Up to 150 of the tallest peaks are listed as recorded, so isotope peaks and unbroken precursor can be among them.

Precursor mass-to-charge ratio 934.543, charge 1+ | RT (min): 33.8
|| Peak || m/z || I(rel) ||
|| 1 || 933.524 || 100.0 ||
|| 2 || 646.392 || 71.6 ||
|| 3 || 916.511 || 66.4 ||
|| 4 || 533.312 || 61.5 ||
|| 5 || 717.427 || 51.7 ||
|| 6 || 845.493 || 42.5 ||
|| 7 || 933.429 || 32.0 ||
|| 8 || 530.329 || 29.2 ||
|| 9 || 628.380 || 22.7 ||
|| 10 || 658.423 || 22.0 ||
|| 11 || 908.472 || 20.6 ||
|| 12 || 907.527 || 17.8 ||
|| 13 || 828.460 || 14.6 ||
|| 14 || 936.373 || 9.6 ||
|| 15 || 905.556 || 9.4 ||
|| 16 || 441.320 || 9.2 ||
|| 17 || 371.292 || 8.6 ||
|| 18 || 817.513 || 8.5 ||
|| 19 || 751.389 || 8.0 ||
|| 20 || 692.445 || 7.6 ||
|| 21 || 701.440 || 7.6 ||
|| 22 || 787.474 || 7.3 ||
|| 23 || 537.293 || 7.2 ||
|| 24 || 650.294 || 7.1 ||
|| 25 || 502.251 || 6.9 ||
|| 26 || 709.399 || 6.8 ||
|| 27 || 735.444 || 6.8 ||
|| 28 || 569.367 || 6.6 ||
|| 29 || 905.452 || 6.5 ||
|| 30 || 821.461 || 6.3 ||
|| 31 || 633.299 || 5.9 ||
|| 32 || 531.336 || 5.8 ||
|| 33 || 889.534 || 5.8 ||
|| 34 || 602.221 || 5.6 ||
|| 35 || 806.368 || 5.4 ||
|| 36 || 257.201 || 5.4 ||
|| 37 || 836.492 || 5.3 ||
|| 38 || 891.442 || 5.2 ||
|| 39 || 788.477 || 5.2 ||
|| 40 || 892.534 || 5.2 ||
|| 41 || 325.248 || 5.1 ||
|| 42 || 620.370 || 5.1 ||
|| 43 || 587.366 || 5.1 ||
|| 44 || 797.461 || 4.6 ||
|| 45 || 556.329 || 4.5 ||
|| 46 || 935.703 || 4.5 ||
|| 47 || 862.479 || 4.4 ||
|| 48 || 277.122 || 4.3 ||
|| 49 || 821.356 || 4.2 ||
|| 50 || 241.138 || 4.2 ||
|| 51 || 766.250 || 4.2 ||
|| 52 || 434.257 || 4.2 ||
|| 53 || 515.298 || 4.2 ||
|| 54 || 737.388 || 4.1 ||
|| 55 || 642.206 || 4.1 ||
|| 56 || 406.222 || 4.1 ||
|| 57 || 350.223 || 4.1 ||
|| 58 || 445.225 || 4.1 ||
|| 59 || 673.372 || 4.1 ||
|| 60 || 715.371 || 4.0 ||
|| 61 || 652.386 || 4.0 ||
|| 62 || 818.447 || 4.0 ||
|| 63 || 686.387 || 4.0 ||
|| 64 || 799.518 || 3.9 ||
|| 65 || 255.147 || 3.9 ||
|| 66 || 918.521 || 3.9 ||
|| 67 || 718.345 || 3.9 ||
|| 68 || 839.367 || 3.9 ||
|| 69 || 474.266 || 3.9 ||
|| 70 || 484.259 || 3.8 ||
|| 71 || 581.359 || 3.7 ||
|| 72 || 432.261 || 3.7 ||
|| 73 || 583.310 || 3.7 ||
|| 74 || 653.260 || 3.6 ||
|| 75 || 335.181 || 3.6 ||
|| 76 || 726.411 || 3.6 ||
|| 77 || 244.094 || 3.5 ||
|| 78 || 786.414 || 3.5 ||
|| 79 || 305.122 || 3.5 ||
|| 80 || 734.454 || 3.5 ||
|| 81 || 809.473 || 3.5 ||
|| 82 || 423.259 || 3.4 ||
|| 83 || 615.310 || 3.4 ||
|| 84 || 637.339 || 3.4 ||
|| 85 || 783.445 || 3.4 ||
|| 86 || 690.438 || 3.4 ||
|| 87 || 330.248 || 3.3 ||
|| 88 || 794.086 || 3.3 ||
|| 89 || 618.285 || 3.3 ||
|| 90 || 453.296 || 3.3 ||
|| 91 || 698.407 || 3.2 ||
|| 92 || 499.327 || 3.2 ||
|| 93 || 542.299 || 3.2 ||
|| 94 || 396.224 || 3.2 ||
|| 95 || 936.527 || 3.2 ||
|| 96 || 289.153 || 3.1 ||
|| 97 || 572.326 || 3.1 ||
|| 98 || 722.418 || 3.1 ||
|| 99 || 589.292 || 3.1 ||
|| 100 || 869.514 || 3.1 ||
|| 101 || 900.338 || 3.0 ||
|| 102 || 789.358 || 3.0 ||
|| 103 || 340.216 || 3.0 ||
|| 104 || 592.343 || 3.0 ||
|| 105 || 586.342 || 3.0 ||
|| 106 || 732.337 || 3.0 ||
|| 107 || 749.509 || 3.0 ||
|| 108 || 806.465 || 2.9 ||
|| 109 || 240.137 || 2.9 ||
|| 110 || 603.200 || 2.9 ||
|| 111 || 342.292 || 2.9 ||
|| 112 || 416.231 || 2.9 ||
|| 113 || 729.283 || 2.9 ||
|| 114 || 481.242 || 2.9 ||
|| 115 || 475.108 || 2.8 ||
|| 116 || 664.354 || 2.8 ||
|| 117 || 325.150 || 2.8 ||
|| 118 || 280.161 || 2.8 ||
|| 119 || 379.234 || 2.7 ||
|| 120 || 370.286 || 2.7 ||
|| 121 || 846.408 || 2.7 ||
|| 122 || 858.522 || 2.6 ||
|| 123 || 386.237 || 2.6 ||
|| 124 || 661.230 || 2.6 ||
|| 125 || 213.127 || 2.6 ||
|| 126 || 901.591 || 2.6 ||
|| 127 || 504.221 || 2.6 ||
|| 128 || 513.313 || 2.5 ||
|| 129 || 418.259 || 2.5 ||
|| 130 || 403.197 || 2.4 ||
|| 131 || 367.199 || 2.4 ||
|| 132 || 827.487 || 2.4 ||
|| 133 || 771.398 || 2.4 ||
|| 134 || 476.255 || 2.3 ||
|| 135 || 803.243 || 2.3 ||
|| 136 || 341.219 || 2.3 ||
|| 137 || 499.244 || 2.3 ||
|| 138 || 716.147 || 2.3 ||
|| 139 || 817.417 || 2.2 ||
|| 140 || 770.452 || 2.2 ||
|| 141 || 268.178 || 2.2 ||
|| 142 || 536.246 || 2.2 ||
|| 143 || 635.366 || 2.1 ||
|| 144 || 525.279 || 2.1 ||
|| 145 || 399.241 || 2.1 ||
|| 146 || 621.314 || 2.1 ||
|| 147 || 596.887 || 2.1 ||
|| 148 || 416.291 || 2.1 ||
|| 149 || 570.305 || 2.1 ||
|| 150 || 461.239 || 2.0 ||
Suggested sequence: FEKKLAQA
Probability correct: 0.99
Other possibilities: nothing close
Chemical formula: C43H71N11O12
Theoretical neutral mass: 933.5284 Da
Protein match: Ankyrin repeat and LEM domain-containing protein 2 (ANKLE2, Q86XL3)
Neutral mass: 933.536 Da
Matched peaks: y3 (289.153) | y5 (530.329) | y6 (658.423) | y7 (787.474) | b2 (277.122) | b4 (533.312) | b5 (646.392) | b6 (717.427) | b7 (845.493) | y5-NH3 (513.313) | y7-NH3 (770.452) | b4-H2O (515.298) | b5-H2O (628.380) | b7-H2O (827.487) | b7-NH3 (828.460) | parent-H2O (916.511) | internal KK (257.201) | internal KKL (370.286) | internal EKK (386.237) | internal KKLA (441.320) | internal EKKL (499.327) | y5 M+1 (531.336) | y7 M+1 (788.477)

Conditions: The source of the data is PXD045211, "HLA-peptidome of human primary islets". Species of origin: Homo sapiens. Sample conditions: material: pancreatic islets; clinical group: non-diabetic donor; treatment: none (untreated); extract: HLA class I-bound peptides (W6/32 immunoprecipitation). Was there a digestion step? No, the peptides were measured without protease treatment. Which instrument? timsTOF SCP.